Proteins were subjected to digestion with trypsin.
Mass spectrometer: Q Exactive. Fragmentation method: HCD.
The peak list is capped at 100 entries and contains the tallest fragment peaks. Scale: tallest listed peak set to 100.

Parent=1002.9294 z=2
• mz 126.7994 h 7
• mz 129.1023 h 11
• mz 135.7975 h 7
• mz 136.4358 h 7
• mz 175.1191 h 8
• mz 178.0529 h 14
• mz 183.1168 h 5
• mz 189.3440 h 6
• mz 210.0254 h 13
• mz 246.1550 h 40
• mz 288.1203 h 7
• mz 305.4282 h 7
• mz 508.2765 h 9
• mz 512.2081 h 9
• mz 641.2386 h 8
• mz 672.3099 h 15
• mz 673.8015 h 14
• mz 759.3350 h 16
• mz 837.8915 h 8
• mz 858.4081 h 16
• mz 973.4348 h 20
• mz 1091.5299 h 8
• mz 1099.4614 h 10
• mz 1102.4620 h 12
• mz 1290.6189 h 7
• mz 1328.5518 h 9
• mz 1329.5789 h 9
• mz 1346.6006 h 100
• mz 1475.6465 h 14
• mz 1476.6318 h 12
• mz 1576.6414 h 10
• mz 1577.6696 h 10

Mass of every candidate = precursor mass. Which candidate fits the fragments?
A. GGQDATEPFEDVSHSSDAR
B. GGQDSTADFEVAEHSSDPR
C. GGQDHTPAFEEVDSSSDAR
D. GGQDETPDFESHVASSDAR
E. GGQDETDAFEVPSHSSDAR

A, that is, GGQDATEPFEDVSHSSDAR. Matches among the b and y ions: 10 for A, 1 for B, 2 for C, 2 for D and 4 for E.

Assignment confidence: probable, 85%
Also possible: AGQDASEPFEDVSHSSDAR (outside chance, 15%)
Matched peaks (top candidate): 1346.6006 y12 | 246.1550 y2 | 973.4348 y9 | 858.4081 y8 | 759.3350 y7 | 672.3099 y6 | 1475.6465 y13 | 673.8015 y12++ | 1102.4620 y10 | 1329.5789 y12-NH3 | 512.2081 b6-H2O | 175.1191 y1 | 288.1203 int. DAT